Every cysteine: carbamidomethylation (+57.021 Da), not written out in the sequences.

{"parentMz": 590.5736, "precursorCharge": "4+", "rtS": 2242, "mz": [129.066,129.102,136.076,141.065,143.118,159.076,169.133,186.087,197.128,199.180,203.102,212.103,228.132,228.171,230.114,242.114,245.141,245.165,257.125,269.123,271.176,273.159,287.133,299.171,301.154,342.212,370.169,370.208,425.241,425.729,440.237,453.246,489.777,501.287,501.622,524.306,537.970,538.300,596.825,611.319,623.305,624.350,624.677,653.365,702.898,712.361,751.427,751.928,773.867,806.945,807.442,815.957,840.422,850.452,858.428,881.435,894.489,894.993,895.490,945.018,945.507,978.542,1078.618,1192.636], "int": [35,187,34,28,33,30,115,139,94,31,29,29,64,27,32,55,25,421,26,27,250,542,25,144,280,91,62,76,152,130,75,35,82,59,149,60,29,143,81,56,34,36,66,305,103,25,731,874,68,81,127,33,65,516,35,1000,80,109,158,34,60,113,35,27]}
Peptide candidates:
* AGGLATTGTQPVLDVKPEAIHQR - 0.99
Matched intensity: 58%
Bonds covered: 14 of 22
Source protein: Fructose-1,6-bisphosphatase isozyme 2 (FBP2, O00757)
Position in protein: 292-314
Taxon: Homo sapiens
Neutral mass: 2358.265 Da
Residues whose order the peaks leave open: A1-G2, G8-Q10, D14-V15, P17-E18, A19-I20, H21-R23
Peaks accounted for: y3 +HQR = 440.237, y5 +AI = 624.350, y7 +PE = 850.452, y7++ = 425.729, y8 +K = 978.542, y8++ = 489.777, y10 +DV = 1192.636, y10++ = 596.825, y11++ +L = 653.365, y12++ +V = 702.898, y13++ +P = 751.427, y13+++ = 501.287, y16++ +GTQ = 894.489, y17++ +T = 945.018, b2 +AG = 129.066, b3 +G = 186.087, b4 +L = 299.171, b5 +A = 370.208, b10 = 858.428, y14-NH3++ = 806.945, b6-H2O = 453.246, b8-H2O = 611.319, b9-H2O = 712.361, b10-H2O = 840.422, a4 = 271.176, a5 = 342.212, internal-GGL = 228.132, internal-GTQ-H2O = 269.123, internal-GTQ = 287.133, internal-PVLD = 425.241, internal-PVLDV = 524.306, y13++ M+1 = 751.928, y14-NH3++ M+1 = 807.442, y16++ M+1 = 894.993, y16++ M+2 = 895.490

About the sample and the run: Biological source: Homo sapiens. Note that fragmentation was by HCD.